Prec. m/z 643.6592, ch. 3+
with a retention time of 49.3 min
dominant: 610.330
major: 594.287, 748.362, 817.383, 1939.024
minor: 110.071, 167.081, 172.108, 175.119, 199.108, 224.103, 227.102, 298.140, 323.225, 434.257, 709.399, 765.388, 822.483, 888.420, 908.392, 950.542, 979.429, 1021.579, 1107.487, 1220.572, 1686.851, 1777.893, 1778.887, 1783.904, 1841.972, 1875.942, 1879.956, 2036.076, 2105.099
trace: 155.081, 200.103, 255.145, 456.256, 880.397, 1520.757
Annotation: 155.081 internal PG, 172.108 internal AQ-28, 175.119 y1, 200.103 internal AQ, 255.145 y2-17, 434.257 b1, 456.256 y4, 594.287 b2, 610.330 y6, 709.399 y7, 748.362 b4, 822.483 y8, 880.397 a5, 908.392 b5, 950.542 y9, 979.429 b6, 1021.579 y10, 1107.487 b7, 1220.572 b8
Matches:
1) [TMTpro]-EC[Carbamidomethyl]PGC[Carbamidomethyl]AQLVPGPSPR (confident, 99%)
Formula: C75[13C]7H134N22[15N]2O25S2; Theoretical neutral mass: 1927.9569 Da; Intensity explained: 58%; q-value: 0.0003; Measured neutral mass: 1927.956 Da

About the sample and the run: Taxonomy: Rattus norvegicus. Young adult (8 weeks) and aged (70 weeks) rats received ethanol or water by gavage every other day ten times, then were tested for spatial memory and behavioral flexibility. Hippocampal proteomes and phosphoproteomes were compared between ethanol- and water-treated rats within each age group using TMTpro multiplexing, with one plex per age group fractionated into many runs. Sample details: material: hippocampus; time: young adult (8 weeks old at start); tmt mix: ethanol gavage and water gavage rats; fraction: 19. Enzymatic digestion was performed using trypsin. Note that the instrument was Q Exactive HF.